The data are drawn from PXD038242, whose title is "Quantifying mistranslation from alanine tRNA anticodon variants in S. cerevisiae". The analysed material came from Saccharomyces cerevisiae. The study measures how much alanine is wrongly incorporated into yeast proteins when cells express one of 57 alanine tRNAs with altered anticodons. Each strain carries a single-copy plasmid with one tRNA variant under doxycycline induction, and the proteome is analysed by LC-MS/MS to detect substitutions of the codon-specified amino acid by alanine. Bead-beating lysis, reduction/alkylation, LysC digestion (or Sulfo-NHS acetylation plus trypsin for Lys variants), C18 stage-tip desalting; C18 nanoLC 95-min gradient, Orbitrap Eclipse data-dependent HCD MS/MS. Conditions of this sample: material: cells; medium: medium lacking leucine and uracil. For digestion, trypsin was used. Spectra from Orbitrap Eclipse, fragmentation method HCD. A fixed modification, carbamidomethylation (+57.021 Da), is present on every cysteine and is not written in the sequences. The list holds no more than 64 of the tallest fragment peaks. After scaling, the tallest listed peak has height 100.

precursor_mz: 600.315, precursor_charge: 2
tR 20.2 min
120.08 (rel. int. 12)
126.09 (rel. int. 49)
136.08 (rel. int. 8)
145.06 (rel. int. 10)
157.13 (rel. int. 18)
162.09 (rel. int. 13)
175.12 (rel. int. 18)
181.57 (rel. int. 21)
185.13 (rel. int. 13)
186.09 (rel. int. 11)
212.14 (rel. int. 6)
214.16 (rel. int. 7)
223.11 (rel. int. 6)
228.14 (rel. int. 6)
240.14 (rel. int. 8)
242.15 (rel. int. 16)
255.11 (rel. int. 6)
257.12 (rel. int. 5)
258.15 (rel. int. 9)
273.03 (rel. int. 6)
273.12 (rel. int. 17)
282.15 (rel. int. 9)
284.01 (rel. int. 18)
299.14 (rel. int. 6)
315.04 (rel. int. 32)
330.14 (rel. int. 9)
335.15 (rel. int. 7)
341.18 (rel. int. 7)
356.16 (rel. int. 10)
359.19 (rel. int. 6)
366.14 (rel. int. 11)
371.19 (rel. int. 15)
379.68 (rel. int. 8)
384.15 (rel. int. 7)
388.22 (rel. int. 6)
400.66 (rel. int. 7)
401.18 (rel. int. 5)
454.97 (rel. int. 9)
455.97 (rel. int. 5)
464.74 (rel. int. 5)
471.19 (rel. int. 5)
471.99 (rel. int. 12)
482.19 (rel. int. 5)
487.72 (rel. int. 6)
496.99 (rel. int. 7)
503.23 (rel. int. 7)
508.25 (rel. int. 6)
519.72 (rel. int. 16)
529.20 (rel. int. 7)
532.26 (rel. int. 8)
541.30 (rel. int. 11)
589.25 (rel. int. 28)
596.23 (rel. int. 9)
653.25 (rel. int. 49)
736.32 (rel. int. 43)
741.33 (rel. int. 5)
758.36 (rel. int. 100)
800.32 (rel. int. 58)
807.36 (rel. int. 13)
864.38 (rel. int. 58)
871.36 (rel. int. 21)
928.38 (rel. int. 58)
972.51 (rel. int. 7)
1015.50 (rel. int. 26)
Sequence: ALSK[Acetyl]PEGHYR
Confidence in the match: secure, 99%
Other candidates: none found
PTMs: acetylation on K4 | Calculated monoisotopic mass: 1198.6095 Da | Matched intensity: 26% | Protein match: Ribosome biogenesis protein BMS1 (BMS1, Q08965) | Position in protein: 979-988 | Protein's organism: Saccharomyces cerevisiae | Observed mass: 1198.615 Da
Interpreted peaks: 126.09 = imm. K(ac)-NH3, 136.08 = imm. Y, 157.13 = a2+, 175.12 = y1+, 185.13 = b2+, 379.68 = y6++, 464.74 = y7++, 508.25 = y8++, 532.26 = y4+, 741.33 = y6-NH3+, 758.36 = y6+, 1015.50 = y8+